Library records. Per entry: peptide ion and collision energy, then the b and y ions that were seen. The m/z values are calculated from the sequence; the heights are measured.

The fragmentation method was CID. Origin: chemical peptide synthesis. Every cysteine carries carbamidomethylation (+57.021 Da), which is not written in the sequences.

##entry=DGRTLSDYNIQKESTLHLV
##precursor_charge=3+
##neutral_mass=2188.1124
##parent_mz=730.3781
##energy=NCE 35
mass/charge | RA | annotation
231.170 | 3 | y2
329.157 | 6 | b3
368.229 | 16 | y3
463.769 | 3 | y8^2
481.313 | 3 | y4
511.731 | 12 | b9^2
527.798 | 3 | y9^2
543.289 | 12 | b5
568.273 | 22 | b10^2
582.361 | 6 | y5
584.340 | 12 | y10^2
630.321 | 16 | b6
632.302 | 12 | b11^2
641.362 | 12 | y11^2
669.393 | 22 | y6
696.349 | 12 | b12^2
722.893 | 6 | y12^2
745.348 | 59 | b7
760.871 | 19 | b13^2
780.407 | 9 | y13^2
798.436 | 25 | y7
804.387 | 9 | b14^2
854.910 | 12 | b15^2
880.465 | 3 | y15^2
908.411 | 28 | b8
911.453 | 100 | b16^2
926.531 | 28 | y8
930.989 | 6 | y16^2
979.982 | 87 | b17^2
1022.454 | 53 | b9
1036.524 | 6 | b18^2
1037.550 | 12 | y18^2
1054.589 | 16 | y9
1135.538 | 44 | b10
1167.673 | 3 | y10
1263.596 | 34 | b11

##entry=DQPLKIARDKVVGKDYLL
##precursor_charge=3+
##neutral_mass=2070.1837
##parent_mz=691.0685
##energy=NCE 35
mass/charge | RA | annotation
244.093 | 5 | b2
245.186 | 3 | y2
341.146 | 1 | b3
461.777 | 4 | b8^2
517.816 | 6 | y9^2
519.291 | 8 | b9^2
523.276 | 1 | y4
575.329 | 4 | y10^2
582.325 | 3 | b5
583.338 | 9 | b10^2
632.872 | 12 | b11^2
651.371 | 5 | y5
653.380 | 45 | y11^2
682.406 | 16 | b12^2
708.393 | 6 | y6
710.917 | 4 | b13^2
745.440 | 13 | y13^2
766.446 | 5 | b7
774.965 | 6 | b14^2
807.461 | 10 | y7
809.488 | 12 | y14^2
832.478 | 6 | b15^2
866.030 | 5 | y15^2
906.529 | 12 | y8
914.010 | 13 | b16^2
914.556 | 100 | y16^2
922.547 | 4 | b8
970.552 | 17 | b17^2
1034.625 | 4 | y9
1037.574 | 1 | b9

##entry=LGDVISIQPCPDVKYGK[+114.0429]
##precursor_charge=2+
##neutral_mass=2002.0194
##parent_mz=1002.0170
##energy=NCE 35
mass/charge | RA | annotation
286.140 | 1 | b3
318.177 | 2 | y2
385.208 | 5 | b4
481.241 | 9 | y3
498.292 | 7 | b5
540.761 | 1 | y8^2
585.324 | 5 | b6
609.336 | 17 | y4
653.316 | 2 | y10^2
698.408 | 7 | b7
708.404 | 20 | y5
709.858 | 8 | y11^2
753.375 | 3 | y12^2
809.917 | 9 | y13^2
826.467 | 15 | b8
859.451 | 4 | y14^2
916.964 | 4 | y15^2
920.484 | 17 | y7
923.520 | 2 | b9
945.475 | 14 | y16^2
1080.514 | 3 | y8
1083.550 | 4 | b10
1177.567 | 100 | y9
1295.630 | 6 | b12
1305.626 | 7 | y10
1394.698 | 7 | b13
1418.710 | 7 | y11
1505.742 | 21 | y12
1522.793 | 5 | b14
1618.826 | 2 | y13
1685.857 | 5 | b15
1742.878 | 2 | b16

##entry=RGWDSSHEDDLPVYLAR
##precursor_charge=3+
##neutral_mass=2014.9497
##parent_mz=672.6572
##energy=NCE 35
mass/charge | RA | annotation
246.156 | 2 | y2
359.240 | 10 | y3
400.209 | 4 | b3
413.683 | 11 | b7^2
416.258 | 1 | y7^2
473.771 | 2 | y8^2
478.204 | 16 | b8^2
515.236 | 20 | b4
522.303 | 11 | y4
535.718 | 19 | b9^2
593.231 | 100 | b10^2
595.806 | 2 | y10^2
602.268 | 5 | b5
621.372 | 5 | y5
649.773 | 53 | b11^2
664.336 | 34 | y11^2
689.300 | 8 | b6
698.300 | 6 | b12^2
718.425 | 68 | y6
747.834 | 5 | b13^2
751.368 | 19 | y13^2
826.359 | 8 | b7
829.366 | 5 | b14^2
831.509 | 16 | y7
885.908 | 9 | b15^2
921.426 | 2 | b16^2
930.432 | 4 | y16^2
946.536 | 8 | y8
955.402 | 2 | b8
1061.563 | 9 | y9
1070.429 | 1 | b9
1185.456 | 2 | b10
1190.605 | 5 | y10
1298.540 | 5 | b11

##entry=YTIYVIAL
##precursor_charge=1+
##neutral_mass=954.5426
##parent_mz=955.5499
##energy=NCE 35
mass/charge | RA | annotation
378.202 | 2 | b3
541.266 | 4 | b4
578.355 | 6 | y5
640.334 | 38 | b5
691.439 | 4 | y6
753.418 | 74 | b6
824.455 | 100 | b7

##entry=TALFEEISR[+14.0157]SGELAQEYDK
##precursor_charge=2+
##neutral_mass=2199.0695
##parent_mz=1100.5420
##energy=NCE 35
mass/charge | RA | annotation
425.203 | 34 | y3
433.245 | 2 | b4
531.285 | 4 | b9^2
554.246 | 26 | y4
562.287 | 2 | b5
570.264 | 4 | y10^2
655.323 | 3 | y11^2
667.833 | 22 | b12^2
682.304 | 17 | y5
691.330 | 7 | b6
698.839 | 6 | y12^2
724.375 | 3 | b13^2
753.341 | 51 | y6
755.381 | 9 | y13^2
759.894 | 7 | b14^2
804.414 | 10 | b7
819.902 | 15 | y14^2
823.923 | 3 | b15^2
866.425 | 41 | y7
884.423 | 16 | y15^2
888.444 | 30 | b16^2
891.446 | 4 | b8
957.958 | 23 | y16^2
969.976 | 2 | b17^2
995.468 | 14 | y8
1014.500 | 31 | y17^2
1027.489 | 4 | b18^2
1050.018 | 8 | y18^2
1052.490 | 29 | y9
1061.563 | 49 | b9
1139.521 | 26 | y10
1148.595 | 16 | b10
1205.616 | 15 | b11
1309.638 | 10 | y11
1334.659 | 100 | b12
1396.670 | 19 | y12
1447.743 | 55 | b13
1509.754 | 9 | y13
1518.780 | 88 | b14
1638.797 | 10 | y14
1646.838 | 52 | b15
1767.840 | 6 | y15
1775.881 | 47 | b16
1914.908 | 3 | y16
1938.944 | 13 | b17

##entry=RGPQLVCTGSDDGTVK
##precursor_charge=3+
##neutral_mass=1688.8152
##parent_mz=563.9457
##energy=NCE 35
mass/charge | RA | annotation
276.666 | 7 | b5^2
326.200 | 29 | b6^2
406.216 | 21 | b7^2
439.241 | 7 | b4
440.206 | 14 | y9^2
456.740 | 32 | b8^2
485.250 | 21 | b9^2
519.277 | 4 | y5
520.222 | 39 | y10^2
552.325 | 100 | b5
586.280 | 7 | b11^2
634.304 | 11 | y6
651.394 | 25 | b6
721.336 | 14 | y7
722.828 | 14 | b14^2
772.362 | 14 | b15^2
778.358 | 29 | y8
811.424 | 11 | b7
879.405 | 21 | y9
1039.436 | 21 | y10

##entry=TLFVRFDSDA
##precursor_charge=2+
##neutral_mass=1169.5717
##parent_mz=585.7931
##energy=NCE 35
mass/charge | RA | annotation
205.082 | 3 | y2
215.139 | 29 | b2
292.114 | 6 | y3
362.207 | 14 | b3
407.141 | 2 | y4
440.240 | 1 | b7^2
461.276 | 7 | b4
478.727 | 30 | y8^2
483.756 | 2 | b8^2
535.269 | 2 | y9^2
541.269 | 60 | b9^2
554.209 | 22 | y5
617.377 | 13 | b5
710.310 | 17 | y6
764.445 | 9 | b6
809.379 | 23 | y7
879.472 | 15 | b7
956.447 | 100 | y8
966.504 | 14 | b8

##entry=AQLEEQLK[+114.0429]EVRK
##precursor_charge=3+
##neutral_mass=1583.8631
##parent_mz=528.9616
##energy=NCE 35
mass/charge | RA | annotation
200.103 | 6 | b2
313.187 | 2 | b3
507.806 | 1 | y7^2
572.328 | 4 | y8^2
636.849 | 21 | y9^2
693.391 | 100 | y10^2